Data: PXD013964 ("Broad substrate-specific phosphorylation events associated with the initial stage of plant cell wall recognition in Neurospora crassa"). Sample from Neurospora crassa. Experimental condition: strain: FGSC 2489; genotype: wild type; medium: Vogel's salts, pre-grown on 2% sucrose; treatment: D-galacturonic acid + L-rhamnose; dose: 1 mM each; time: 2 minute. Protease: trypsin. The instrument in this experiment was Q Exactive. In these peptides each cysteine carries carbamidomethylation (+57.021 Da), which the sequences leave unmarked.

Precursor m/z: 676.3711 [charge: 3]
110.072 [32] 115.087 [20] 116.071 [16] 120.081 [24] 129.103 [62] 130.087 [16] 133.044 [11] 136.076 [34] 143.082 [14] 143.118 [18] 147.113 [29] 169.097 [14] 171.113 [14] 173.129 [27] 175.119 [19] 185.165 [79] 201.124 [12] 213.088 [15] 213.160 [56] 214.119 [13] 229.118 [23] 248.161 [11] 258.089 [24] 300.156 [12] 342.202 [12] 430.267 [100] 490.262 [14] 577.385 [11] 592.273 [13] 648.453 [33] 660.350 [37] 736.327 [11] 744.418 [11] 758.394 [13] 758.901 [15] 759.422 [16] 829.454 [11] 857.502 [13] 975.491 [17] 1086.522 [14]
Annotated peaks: y1 +K at 147.113; y4 +PSV at 430.267; y7 +AKD at 744.418; y8 +I at 857.502; y15^2 at 758.394; b2 +VL at 213.160; y1-H2O at 129.103; y1-NH3 at 130.087; a2 at 185.165; int. LDA at 300.156; int. LLD at 342.202; immonium C(cam) at 133.044; y15^2 iso1 at 758.901
Potential peptides:
1. VLLDAPCSGTGVIAKDPSVK (fairly high)
Elemental formula: C88H151N23O29S; Calculated mass: 2026.0769 Da; Error: +7.2 ppm; Cleavages seen: 6 of 19